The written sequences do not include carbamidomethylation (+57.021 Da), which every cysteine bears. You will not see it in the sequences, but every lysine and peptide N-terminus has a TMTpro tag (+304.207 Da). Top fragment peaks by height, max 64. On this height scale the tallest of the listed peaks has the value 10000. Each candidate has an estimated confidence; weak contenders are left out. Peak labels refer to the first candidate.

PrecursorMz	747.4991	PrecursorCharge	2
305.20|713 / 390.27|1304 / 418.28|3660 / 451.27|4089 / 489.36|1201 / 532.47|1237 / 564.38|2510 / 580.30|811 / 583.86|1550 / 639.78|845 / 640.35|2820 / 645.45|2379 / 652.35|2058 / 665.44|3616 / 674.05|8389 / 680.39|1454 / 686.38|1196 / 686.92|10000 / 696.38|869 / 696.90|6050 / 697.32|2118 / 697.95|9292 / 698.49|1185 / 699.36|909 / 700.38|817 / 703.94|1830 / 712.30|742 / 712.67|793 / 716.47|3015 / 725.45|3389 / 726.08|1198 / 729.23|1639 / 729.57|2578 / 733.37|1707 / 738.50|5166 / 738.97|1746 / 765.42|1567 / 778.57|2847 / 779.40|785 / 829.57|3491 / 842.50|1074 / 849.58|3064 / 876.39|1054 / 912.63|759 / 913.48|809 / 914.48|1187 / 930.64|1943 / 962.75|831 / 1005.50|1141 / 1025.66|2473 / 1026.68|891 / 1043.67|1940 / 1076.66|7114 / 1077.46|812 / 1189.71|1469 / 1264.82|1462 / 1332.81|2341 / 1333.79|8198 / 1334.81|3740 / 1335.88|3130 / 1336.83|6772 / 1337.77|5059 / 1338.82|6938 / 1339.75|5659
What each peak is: 451.27 is y1 +K, 564.38 is y2 +L, 665.44 is y3 +T, 778.57 is y4 +L, 849.58 is y5 +A, 962.75 is y6 +L, 1076.66 is y7 +N, 418.28 is b1 +L, 532.47 is b2 +N, 645.45 is b3 +L, 716.47 is b4 +A, 829.57 is b5 +L, 930.64 is b6 +T, 1043.67 is b7 +L, 912.63 is b6-18, 913.48 is b6-17, 1025.66 is b7-18, 390.27 is a1, 738.50 is precursor-18^2, 779.40 is y4+i, 1077.46 is y7+i
Top candidate: LNLALTLK (prob. 0.99)
Monoisotopic mass: 1492.9838 Da | Precursor error: -0.1 ppm | Explained intensity: 31% | Species: Streptomyces formicae | Residues the ladder does not order: none

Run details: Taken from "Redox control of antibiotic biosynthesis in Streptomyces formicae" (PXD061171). This one is from Streptomyces formicae. Conditions of this sample: material: whole-cell biomass; medium: SFM agar; time: 5 days growth. Proteolysis was carried out with trypsin. How were the spectra acquired? On Orbitrap Eclipse, using CID. MS2 resolution: low (0.5 m/z tolerance).